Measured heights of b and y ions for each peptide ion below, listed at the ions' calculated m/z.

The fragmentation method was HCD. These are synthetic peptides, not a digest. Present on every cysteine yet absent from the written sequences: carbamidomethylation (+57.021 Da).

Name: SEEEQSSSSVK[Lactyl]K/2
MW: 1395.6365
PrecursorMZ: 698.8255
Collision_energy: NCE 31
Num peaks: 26
147.113 34 y1+
217.082 100 b2+
346.124 45 b3+
347.229 61 y2+
354.200 1 y6++
397.716 1 y7++
446.297 13 y3+
461.746 3 y8++
475.167 20 b4+
526.267 1 y9++
533.329 23 y4+
590.788 1 y10++
603.226 4 b5+
620.361 29 y5+
690.258 6 b6+
707.393 39 y6+
777.290 1 b7+
794.425 79 y7+
864.322 1 b8+
922.484 33 y8+
951.354 1 b9+
1050.422 1 b10+
1051.527 29 y9+
1180.569 20 y10+
1250.538 1 b11+
1309.612 1 y11+

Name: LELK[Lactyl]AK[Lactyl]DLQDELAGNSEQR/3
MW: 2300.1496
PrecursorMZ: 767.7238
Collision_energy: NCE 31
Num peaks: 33
175.119 23 y1+
243.134 30 b2+
303.178 16 y2+
317.151 1 y5++
345.662 1 y6++
356.218 8 b3+
381.180 1 y7++
432.220 6 y3+
437.723 2 y8++
471.761 6 b7++
519.252 17 y4+
528.303 3 b8++
556.334 21 b4+
627.371 21 b5+
633.295 16 y5+
649.846 3 b10++
690.317 100 y6+
761.354 95 y7+
827.487 20 b6+
837.900 1 y14++
874.438 33 y8+
942.514 24 b7+
1003.480 9 y9+
1055.598 9 b8+
1118.507 14 y10+
1183.657 6 b9+
1246.566 3 y11+
1298.684 4 b10+
1359.650 1 y12+
1427.726 3 b11+
1474.677 1 y13+
1540.810 1 b12+
1745.830 1 y15+

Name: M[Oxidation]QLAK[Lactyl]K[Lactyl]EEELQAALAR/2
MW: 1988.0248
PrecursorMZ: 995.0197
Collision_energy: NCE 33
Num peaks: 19
175.119 42 y1+
246.156 13 y2+
276.101 72 b2+
359.240 14 y3+
389.185 73 b3+
430.277 18 y4+
460.222 20 b4+
501.314 21 y5+
629.373 19 y6+
660.339 7 b5+
742.457 23 y7+
860.455 3 b6+
871.500 25 y8+
1000.542 35 y9+
1129.585 71 y10+
1329.701 100 y11+
1529.817 56 y12+
1600.854 54 y13+
1713.938 19 y14+

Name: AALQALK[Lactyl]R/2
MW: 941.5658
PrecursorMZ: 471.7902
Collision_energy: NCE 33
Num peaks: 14
143.081 17 b2+
175.119 20 y1+
256.166 10 b3+
280.182 1 y4++
344.211 2 y5++
375.235 14 y2+
384.224 3 b4+
400.753 1 y6++
455.261 1 b5+
488.319 29 y3+
559.356 100 y4+
687.415 73 y5+
800.499 27 y6+
871.536 4 y7+

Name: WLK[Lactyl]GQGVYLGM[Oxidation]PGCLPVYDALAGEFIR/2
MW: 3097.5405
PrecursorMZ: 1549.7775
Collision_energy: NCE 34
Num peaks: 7
175.119 40 y1+
500.287 29 b3+
621.336 37 y5+
692.373 57 y6+
876.494 84 y8+
991.521 36 y9+
1350.705 100 y12+

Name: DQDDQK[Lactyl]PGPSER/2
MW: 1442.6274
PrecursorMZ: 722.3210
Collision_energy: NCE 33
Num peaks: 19
175.119 12 y1+
244.093 15 b2+
321.664 1 y6++
359.120 7 b3+
391.194 1 y3+
450.191 1 b7++
474.147 5 b4+
488.246 5 y4+
545.268 7 y5+
570.744 1 b10++
602.205 4 b5+
642.321 100 y6+
664.807 2 y11++
802.321 5 b6+
842.437 13 y7+
970.495 6 y8+
1085.522 6 y9+
1200.549 16 y10+
1269.523 1 b11+

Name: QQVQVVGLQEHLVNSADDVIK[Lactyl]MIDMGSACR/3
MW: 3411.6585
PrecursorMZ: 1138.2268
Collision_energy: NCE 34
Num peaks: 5
175.119 100 y1+
257.124 16 b2+
356.193 36 b3+
583.320 12 b5+
1353.632 25 y11+

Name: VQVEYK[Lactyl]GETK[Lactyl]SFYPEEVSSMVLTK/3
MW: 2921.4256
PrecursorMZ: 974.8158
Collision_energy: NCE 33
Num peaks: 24
147.113 12 y1+
228.134 42 b2+
248.160 14 y2+
327.203 17 b3+
361.245 14 y3+
456.245 11 b4+
460.313 13 y4+
591.353 6 y5+
610.316 27 y11++
619.309 8 b5+
678.385 7 y6+
691.847 7 y12++
765.417 20 y7+
819.425 23 b6+
864.486 14 y8+
876.446 5 b7+
965.459 7 b15++
993.529 16 y9+
1005.489 14 b8+
1106.536 7 b9+
1122.571 17 y10+
1219.624 100 y11+
1382.687 20 y12+
1616.788 6 y14+

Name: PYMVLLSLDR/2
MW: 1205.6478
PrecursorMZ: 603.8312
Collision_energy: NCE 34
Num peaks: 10
175.119 86 y1+
261.123 73 b2+
392.164 42 b3+
490.262 20 y4+
491.232 16 b4+
603.346 43 y5+
716.430 56 y6+
815.499 55 y7+
946.539 100 y8+
1109.602 43 y9+

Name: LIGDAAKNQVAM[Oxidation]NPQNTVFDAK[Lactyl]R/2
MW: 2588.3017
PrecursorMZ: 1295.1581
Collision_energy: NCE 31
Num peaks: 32
175.119 93 y1+
227.175 12 b2+
284.197 3 b3+
375.235 31 y2+
399.224 19 b4+
446.272 99 y3+
470.261 18 b5+
541.298 20 b6+
541.304 20 b11++
561.299 62 y4+
614.821 1 b12++
669.393 14 b7+
681.344 8 y11++
708.367 100 y5+
783.436 10 b8+
807.436 39 y6+
841.420 4 b16++
908.484 36 y7+
911.495 11 b9+
941.478 9 b18++
1010.563 30 b10+
1015.012 1 b19++
1022.527 31 y8+
1072.526 2 b20++
1081.600 17 b11+
1108.044 2 b21++
1150.585 1 y9+
1182.074 4 y21++
1238.616 4 y22++
1247.638 2 y10+
1508.716 1 y12+
1567.790 1 b15+

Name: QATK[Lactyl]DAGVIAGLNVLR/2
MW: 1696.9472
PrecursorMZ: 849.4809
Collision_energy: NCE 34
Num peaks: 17
175.119 70 y1+
200.103 19 b2+
288.203 35 y2+
301.151 13 b3+
387.271 7 y3+
501.314 10 y4+
614.398 6 y5+
671.420 40 y6+
742.457 62 y7+
843.421 4 b8+
855.541 92 y8+
954.609 23 y9+
1011.631 100 y10+
1082.668 85 y11+
1197.695 86 y12+
1397.811 24 y13+
1498.859 32 y14+

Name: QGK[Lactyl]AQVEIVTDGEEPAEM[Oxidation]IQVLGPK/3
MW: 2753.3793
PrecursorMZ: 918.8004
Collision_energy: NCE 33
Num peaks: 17
147.113 8 y1+
244.166 13 y2+
301.187 38 y3+
414.271 20 y4+
457.241 15 b4+
513.340 13 y5+
599.829 84 y11++
641.398 19 y6+
754.482 14 y7+
901.518 16 y8+
1030.560 16 y9+
1101.597 11 y10+
1198.650 100 y11+
1327.693 12 y12+
1456.735 4 y13+
1513.757 6 y14+
1729.831 5 y16+